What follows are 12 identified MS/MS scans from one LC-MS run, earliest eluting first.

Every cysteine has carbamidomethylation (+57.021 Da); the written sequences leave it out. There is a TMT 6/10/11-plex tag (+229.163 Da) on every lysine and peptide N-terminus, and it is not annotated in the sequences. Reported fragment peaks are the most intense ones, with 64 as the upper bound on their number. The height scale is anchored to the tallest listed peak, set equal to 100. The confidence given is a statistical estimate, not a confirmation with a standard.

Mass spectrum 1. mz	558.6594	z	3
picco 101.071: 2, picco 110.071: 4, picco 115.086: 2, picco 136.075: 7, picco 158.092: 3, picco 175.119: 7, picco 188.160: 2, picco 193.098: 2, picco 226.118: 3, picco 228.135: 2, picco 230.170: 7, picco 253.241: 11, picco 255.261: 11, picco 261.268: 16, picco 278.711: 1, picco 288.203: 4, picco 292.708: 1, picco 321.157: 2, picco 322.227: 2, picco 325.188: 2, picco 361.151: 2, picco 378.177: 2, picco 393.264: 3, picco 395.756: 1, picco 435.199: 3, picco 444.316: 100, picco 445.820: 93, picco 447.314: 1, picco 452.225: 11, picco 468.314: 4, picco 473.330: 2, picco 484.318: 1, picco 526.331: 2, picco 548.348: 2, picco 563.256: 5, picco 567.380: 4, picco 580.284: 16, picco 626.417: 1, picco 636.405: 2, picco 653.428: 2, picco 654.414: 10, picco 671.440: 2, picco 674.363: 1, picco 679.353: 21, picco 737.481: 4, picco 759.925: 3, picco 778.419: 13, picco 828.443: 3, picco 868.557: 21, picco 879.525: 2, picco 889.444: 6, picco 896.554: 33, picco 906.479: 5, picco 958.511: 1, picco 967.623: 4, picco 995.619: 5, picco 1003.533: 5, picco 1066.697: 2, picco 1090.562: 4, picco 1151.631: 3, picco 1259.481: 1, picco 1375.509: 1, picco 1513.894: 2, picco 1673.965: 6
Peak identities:
b6 896.554
y6 679.353
a6 868.557
y5 580.284
y7 778.419
y4 452.225
b4-NH3 654.414
intact tag 230.170
y1 175.119
immonium Y 136.075
prec 1673.965
y8-NH3 889.444
y5-NH3 563.256
y8 906.479
b7 995.619
y9 1003.533
y10 1090.562
a7 967.623
b3-NH3 567.380
b2-NH3 468.314
y4-NH3 435.199
y1-NH3 158.092
y3-NH3 378.177
b6-NH3 879.525
int PQV 325.188
b4-H2O 653.428
y2-NH3 321.157
b4 671.440
immonium Q 101.071
b3^2+ 292.708
Peptide: RVVSPQVVQGGYR
Reliability: 99%

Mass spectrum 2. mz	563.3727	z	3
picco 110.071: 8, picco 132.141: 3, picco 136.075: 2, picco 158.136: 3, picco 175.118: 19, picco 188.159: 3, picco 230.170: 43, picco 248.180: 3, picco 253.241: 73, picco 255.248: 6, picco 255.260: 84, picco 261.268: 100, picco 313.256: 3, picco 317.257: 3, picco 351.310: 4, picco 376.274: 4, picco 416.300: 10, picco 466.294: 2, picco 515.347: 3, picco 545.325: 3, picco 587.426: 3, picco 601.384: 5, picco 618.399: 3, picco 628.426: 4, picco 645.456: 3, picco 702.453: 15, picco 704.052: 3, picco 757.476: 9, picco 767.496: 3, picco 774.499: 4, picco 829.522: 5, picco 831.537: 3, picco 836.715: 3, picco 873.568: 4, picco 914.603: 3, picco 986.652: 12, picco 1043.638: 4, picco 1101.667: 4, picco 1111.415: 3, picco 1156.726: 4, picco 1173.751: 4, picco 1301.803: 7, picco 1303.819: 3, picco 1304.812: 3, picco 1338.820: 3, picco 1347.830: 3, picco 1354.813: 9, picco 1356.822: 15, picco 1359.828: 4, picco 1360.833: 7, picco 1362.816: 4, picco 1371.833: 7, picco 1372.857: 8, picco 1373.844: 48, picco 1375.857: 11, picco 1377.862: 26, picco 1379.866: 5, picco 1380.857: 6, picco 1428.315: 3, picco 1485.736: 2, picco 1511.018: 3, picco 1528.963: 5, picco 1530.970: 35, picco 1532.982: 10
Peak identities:
intact tag 230.170
y1 175.118
b2 702.453
y6 986.652
y4-NH3 757.476
b5 1043.638
y4 774.499
y7 1101.667
y5 873.568
y3-NH3 628.426
b6 1156.726
b4 914.603
y2-NH3 515.347
y3 645.456
b1 587.426
Peptide: KDIVELKR
Reliability: 90%

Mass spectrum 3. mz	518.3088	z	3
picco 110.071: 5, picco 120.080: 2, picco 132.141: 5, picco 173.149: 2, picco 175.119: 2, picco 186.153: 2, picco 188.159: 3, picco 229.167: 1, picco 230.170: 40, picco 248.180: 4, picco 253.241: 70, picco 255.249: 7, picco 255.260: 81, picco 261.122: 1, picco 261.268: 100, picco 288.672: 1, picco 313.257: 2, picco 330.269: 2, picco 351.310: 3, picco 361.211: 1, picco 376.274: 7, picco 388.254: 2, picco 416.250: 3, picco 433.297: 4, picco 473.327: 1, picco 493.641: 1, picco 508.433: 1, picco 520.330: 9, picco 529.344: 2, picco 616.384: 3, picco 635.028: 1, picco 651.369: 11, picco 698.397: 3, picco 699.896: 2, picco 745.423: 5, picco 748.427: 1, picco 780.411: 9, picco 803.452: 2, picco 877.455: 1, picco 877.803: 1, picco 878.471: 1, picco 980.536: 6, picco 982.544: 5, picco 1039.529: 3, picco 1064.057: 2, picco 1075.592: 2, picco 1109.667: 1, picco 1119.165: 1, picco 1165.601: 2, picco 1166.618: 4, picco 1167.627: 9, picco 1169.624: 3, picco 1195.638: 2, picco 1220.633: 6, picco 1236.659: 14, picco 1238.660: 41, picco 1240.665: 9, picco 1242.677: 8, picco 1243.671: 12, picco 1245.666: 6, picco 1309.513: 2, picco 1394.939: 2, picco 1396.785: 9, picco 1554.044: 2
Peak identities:
intact tag 230.170
y4 651.369
y3 520.330
y5 780.411
y1 376.274
y2 433.297
b1 416.250
a1 388.254
Peptide: WKEMSGK
Reliability: 90%

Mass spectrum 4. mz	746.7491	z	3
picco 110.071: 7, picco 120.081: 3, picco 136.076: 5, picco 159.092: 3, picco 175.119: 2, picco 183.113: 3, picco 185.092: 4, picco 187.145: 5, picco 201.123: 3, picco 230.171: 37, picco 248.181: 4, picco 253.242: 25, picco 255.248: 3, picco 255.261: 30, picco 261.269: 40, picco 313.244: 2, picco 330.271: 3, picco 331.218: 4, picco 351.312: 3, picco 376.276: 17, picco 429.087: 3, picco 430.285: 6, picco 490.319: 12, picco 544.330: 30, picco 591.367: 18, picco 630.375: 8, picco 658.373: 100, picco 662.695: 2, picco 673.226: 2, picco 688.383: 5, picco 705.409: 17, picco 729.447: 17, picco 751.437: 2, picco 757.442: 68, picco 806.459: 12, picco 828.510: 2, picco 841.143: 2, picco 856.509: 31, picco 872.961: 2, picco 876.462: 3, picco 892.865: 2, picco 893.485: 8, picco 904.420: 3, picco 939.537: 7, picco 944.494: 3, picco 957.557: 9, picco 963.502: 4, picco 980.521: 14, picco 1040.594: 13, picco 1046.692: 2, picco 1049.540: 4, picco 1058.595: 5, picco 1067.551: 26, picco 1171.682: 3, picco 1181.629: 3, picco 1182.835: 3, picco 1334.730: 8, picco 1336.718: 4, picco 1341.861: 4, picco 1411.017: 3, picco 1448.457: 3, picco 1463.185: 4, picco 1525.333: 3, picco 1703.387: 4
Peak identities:
b4 658.373
b5 757.442
intact tag 230.171
b6 856.509
b3 544.330
y8 1067.551
y3 591.367
a5 729.447
y1 376.276
y4 705.409
y7 980.521
b8-H2O 1040.594
y5 806.459
y2 490.319
b7 957.557
y6 893.485
a4 630.375
b7-H2O 939.537
b2 430.285
b8 1058.595
y4-NH3 688.383
b1 331.218
y8-H2O 1049.540
y7-NH3 963.502
int VT 201.123
y6-NH3 876.462
b9 1171.682
int VT-H2O 183.113
a6 828.510
Peptide: TVNNVVTTISSSTNTNK
Reliability: 99%

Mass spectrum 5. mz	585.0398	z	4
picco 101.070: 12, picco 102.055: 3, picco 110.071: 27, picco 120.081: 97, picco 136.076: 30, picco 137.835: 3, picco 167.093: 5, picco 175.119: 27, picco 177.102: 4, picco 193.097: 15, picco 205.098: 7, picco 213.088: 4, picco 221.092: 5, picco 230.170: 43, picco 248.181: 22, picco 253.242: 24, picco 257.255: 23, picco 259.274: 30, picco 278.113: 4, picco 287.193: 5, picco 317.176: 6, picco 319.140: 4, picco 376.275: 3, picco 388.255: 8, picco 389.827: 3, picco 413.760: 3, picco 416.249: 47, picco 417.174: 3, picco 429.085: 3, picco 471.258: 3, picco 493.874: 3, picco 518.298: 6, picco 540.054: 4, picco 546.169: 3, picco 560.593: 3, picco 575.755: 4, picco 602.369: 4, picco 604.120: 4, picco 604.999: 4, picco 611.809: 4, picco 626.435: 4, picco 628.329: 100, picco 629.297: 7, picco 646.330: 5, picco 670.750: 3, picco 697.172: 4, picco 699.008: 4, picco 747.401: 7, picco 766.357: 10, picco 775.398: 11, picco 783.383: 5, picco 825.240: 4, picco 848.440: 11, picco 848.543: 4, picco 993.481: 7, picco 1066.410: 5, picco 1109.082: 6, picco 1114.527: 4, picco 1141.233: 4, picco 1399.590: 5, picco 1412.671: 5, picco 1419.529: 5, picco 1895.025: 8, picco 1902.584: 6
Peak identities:
b3 628.329
immonium F 120.081
b1 416.249
intact tag 230.170
immonium Y 136.076
y1 175.119
immonium H 110.071
int GY-CO 193.097
immonium Q 101.070
b4 775.398
y6-NH3 766.357
a1 388.255
y5-NH3 629.297
int GF 205.098
y8-NH3 993.481
a4 747.401
int GY 221.092
y5 646.330
y6 783.383
int GFN 319.140
int GYG 278.113
int GF-CO 177.102
int PD 213.088
immonium E 102.055
Peptide: WPDFQGYGFNLHAERDR
Reliability: 90%

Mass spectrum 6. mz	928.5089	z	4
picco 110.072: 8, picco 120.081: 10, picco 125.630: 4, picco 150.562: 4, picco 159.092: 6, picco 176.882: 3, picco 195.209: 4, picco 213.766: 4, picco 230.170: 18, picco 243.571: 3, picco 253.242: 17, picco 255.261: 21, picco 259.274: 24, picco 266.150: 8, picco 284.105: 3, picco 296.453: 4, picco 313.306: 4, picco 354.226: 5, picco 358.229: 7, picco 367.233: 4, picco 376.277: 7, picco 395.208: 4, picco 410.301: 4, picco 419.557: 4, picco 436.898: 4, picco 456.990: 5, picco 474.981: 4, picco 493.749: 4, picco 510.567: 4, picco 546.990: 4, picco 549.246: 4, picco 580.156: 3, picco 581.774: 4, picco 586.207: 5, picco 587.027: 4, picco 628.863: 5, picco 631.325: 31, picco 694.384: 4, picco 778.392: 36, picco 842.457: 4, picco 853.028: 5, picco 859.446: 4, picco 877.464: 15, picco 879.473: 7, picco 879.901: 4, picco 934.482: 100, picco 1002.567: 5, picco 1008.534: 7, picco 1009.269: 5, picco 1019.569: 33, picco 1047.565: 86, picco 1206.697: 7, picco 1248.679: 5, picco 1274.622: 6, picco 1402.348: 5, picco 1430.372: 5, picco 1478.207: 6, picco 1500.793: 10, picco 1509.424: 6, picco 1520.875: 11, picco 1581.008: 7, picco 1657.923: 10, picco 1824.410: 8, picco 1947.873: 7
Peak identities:
b7 934.482
b8 1047.565
b5 778.392
a8 1019.569
b4 631.325
intact tag 230.170
b6 877.464
y9 1520.875
immonium F 120.081
y10 1657.923
int PPA 266.150
immonium H 110.072
y6 1206.697
b1 358.229
y1 376.277
immonium W 159.092
b6-H2O 859.446
int VGLP 367.233
Peptide: QTGDFVGLPPAWNSLLQHSNISKEEQK
Reliability: 90%

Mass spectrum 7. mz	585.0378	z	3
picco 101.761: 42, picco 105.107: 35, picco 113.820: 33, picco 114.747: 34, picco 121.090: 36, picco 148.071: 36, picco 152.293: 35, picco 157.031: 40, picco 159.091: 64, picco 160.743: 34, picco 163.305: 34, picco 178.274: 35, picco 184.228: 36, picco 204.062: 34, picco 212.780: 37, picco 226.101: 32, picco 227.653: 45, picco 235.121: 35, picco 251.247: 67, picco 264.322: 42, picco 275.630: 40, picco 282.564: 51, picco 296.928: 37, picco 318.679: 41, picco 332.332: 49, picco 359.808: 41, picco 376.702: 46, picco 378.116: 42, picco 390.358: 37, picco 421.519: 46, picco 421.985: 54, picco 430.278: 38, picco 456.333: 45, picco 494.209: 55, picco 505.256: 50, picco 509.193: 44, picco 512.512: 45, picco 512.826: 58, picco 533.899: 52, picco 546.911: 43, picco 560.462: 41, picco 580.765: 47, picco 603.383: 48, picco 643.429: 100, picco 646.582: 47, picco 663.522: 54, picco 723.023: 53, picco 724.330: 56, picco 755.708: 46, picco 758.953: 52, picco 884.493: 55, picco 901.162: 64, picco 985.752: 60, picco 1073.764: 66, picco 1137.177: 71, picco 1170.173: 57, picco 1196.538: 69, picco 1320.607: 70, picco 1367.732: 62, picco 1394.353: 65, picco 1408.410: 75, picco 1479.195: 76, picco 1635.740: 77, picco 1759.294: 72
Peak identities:
y4 643.429
b6 884.493
b2 456.333
Peptide: LLQDQGIIPGIK
Reliability: 90%

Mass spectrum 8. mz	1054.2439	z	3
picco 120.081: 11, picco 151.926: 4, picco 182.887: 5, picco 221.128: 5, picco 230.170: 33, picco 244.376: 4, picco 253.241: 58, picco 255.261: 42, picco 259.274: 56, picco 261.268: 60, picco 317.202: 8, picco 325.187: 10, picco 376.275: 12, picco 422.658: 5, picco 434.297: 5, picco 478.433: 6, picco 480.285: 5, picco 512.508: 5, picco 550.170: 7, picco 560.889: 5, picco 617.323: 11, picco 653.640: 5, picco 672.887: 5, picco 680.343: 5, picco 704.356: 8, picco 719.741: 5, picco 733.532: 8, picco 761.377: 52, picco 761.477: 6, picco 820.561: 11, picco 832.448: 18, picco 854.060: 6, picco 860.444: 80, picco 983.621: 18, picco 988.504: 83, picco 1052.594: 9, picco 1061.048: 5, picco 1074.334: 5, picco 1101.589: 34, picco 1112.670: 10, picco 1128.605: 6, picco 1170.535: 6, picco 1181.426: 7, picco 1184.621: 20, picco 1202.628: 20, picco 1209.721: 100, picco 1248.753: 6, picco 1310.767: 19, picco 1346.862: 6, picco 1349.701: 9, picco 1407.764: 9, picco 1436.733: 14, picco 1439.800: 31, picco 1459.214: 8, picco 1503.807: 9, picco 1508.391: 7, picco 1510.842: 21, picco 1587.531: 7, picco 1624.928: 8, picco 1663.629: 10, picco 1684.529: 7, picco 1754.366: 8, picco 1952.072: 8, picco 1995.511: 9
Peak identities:
y6 1209.721
b7 988.504
b6 860.444
b5 761.377
b8 1101.589
intact tag 230.170
y8 1439.800
y9 1510.842
b9 1202.628
b9-H2O 1184.621
y7 1310.767
a6 832.448
y4 983.621
b11 1436.733
y1 376.275
b3 617.323
immonium F 120.081
y3 820.561
y5 1112.670
b10 1349.701
y2 733.532
b4 704.356
b1 317.202
Peptide: SWNSGVQLTFSTLAETPEYSKK
Reliability: 99%

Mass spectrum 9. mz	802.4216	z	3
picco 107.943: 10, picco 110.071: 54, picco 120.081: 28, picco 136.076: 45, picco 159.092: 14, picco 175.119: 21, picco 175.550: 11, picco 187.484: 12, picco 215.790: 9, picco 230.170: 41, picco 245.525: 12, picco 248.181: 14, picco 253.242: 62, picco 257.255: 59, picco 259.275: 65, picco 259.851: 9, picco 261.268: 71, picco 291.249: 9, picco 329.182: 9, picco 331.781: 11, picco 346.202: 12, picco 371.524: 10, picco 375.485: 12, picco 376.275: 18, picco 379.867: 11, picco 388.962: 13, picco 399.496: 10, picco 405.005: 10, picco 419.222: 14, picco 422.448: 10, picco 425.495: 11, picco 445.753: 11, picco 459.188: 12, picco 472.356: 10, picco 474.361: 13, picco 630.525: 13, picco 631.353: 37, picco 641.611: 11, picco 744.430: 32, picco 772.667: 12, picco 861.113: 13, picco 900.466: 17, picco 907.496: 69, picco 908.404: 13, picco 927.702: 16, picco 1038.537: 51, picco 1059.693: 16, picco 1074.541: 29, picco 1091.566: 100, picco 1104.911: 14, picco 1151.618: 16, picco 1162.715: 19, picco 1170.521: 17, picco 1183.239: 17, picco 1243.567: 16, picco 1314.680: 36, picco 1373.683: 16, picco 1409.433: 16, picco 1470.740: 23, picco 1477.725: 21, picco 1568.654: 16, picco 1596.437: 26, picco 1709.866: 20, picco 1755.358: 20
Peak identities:
b7 1091.566
y8 907.496
y9 1038.537
immonium Y 136.076
intact tag 230.170
y6 631.353
y11 1314.680
y7 744.430
b7-NH3 1074.541
immonium F 120.081
y1 175.119
y10 1151.618
int LNT 329.182
Peptide: REISNFDYLMYLNTIAGR
Reliability: 90%

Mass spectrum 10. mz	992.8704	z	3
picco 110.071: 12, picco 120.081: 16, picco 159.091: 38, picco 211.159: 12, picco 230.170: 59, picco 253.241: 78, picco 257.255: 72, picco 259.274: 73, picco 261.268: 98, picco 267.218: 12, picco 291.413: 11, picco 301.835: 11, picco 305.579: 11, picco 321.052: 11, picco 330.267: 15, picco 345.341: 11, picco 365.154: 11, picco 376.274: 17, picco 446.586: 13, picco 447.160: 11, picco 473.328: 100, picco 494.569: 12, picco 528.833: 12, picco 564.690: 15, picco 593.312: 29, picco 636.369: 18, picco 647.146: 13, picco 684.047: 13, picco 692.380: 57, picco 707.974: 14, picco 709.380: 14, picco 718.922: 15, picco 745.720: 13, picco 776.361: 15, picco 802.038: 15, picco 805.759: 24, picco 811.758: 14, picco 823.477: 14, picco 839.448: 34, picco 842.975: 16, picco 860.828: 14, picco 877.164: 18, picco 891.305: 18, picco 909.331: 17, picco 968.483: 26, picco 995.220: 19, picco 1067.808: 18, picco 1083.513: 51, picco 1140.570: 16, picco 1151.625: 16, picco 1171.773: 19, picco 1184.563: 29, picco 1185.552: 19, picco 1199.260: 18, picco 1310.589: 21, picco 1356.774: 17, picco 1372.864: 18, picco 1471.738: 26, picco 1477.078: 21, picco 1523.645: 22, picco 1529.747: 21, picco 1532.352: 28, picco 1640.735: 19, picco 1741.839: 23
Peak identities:
y2 473.328
intact tag 230.170
b4 692.380
b7 1083.513
immonium W 159.091
b5 839.448
b3 593.312
b8 1184.563
b6 968.483
y6 1171.773
y1 376.274
immonium F 120.081
Peptide: FSEVFEDTWSNAYEVLKPK
Reliability: 99%

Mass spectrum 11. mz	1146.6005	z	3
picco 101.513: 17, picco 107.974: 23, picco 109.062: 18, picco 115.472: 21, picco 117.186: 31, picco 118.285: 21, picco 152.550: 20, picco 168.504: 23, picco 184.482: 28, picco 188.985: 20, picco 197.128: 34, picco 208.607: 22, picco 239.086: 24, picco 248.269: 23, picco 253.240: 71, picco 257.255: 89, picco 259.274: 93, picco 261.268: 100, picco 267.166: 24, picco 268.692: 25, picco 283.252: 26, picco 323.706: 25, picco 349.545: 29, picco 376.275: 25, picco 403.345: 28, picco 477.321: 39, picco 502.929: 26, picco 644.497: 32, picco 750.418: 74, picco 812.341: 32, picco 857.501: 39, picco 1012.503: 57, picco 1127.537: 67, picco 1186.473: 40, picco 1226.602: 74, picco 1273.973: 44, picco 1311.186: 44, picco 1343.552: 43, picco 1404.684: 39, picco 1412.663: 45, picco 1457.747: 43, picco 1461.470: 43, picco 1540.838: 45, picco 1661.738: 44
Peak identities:
y9 1226.602
y5 750.418
y8 1127.537
y7 1012.503
b9 1540.838
y10 1412.663
y2 477.321
y1 376.275
Peptide: EAIKNYFTDFAPVAWVDFDTGDTK
Reliability: 90%

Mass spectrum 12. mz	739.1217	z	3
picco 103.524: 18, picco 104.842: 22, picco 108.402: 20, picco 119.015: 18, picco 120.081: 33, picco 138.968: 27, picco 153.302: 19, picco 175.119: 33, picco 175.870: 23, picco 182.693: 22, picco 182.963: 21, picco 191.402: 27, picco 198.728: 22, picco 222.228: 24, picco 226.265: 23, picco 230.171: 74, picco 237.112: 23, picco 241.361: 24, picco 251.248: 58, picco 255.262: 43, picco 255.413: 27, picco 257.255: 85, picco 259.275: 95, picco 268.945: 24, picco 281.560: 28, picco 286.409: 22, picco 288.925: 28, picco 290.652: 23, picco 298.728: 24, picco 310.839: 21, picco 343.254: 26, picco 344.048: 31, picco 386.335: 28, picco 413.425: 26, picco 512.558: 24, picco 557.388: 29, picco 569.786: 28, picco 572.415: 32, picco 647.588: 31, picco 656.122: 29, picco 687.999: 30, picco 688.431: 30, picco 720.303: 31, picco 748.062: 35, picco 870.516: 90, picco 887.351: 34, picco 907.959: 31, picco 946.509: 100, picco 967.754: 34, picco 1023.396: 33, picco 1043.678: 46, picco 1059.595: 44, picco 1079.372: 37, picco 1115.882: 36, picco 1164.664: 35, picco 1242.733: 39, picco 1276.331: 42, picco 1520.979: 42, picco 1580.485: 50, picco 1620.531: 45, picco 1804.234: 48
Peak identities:
b6 946.509
intact tag 230.171
y7 1043.678
b7 1059.595
y1 175.119
b4 688.431
b3 557.388
b1 343.254
Peptide: LTLMEEILLLGLKDR
Reliability: 90%

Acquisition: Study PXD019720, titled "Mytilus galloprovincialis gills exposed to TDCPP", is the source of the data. This one is from Mytilus galloprovincialis. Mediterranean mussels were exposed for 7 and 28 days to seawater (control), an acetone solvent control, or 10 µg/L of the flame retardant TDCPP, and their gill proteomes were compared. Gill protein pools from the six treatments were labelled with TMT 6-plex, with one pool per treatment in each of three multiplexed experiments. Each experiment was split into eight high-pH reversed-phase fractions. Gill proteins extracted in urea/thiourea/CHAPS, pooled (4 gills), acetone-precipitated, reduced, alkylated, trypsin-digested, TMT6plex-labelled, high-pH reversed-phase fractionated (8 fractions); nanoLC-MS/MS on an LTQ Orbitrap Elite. Experimental condition: run type: fraction series; material: gills; mixed conditions: control, solvent control (acetone) and TDCPP 10 µg/L at 7 and 28 days; extract: high pH reversed-phase peptide fraction; fraction: fraction 7. Protease: trypsin. Spectrometer: LTQ Orbitrap Elite.